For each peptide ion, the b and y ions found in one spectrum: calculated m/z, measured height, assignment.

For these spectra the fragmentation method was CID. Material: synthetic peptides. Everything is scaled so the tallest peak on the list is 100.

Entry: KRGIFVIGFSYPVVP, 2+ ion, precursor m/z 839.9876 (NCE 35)
285.203=1 b2
314.207=1 y3
342.225=1 b3
411.260=2 y4
436.279=1 b8++
455.309=1 b4
553.329=1 b10++
574.324=1 y5
602.377=1 b5
634.861=3 b11++
661.356=1 y6
683.388=1 b12++
701.446=4 b6
732.922=19 b13++
782.456=100 b14++
808.424=4 y7
814.530=7 b7
865.445=1 y8
871.551=1 b8
978.529=1 y9
1018.620=3 b9
1077.598=1 y10
1105.652=1 b10
1224.666=1 y11
1268.715=7 b11
1337.750=1 y12
1365.768=1 b12
1394.772=1 y13
1464.836=1 b13
1550.873=1 y14
1563.905=1 b14

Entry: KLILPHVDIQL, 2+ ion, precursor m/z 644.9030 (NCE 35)
242.186=14 b2
260.160=7 y2
283.207=1 b5++
351.737=1 b6++
355.270=11 b3
373.245=4 y3
401.271=2 b7++
411.229=1 y7++
458.784=7 b8++
468.354=59 b4
488.271=4 y4
515.326=15 b9++
524.313=12 y9++
565.407=10 b5
579.356=100 b10++
587.340=5 y5
702.466=8 b6
724.399=5 y6
801.535=26 b7
821.452=80 y7
916.561=18 b8
934.536=22 y8
1029.646=35 b9
1047.620=13 y9
1157.704=1 b10
1160.704=12 y10

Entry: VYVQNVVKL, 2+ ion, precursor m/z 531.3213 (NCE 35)
260.197=47 y2
263.139=39 b2
350.721=1 y6++
359.265=14 y3
362.207=11 b3
400.255=8 y7++
458.334=4 y4
465.774=22 b8++
481.787=7 y8++
490.266=6 b4
572.377=14 y5
604.309=6 b5
700.435=30 y6
703.377=18 b6
799.504=87 y7
802.446=100 b7
930.541=12 b8
962.567=6 y8

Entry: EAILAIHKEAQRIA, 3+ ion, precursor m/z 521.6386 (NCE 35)
180.124=1 y3++
201.087=4 b2
203.139=2 y2
244.153=1 y4++
279.672=1 y5++
314.171=2 b3
344.193=1 y6++
359.240=5 y3
408.240=27 y7++
427.255=6 b4
438.769=2 b8++
476.770=100 y8++
487.299=9 y4
498.292=5 b5
503.290=19 b9++
533.312=51 y9++
538.809=1 b10++
558.336=11 y5
568.830=100 y10++
611.376=2 b6
625.372=78 y11++
680.888=2 b12++
681.914=15 y12++
687.378=10 y6
717.433=3 y13++
748.435=1 b7
815.473=4 y7
876.530=1 b8
952.532=1 y8
1065.616=1 y9
1076.610=1 b10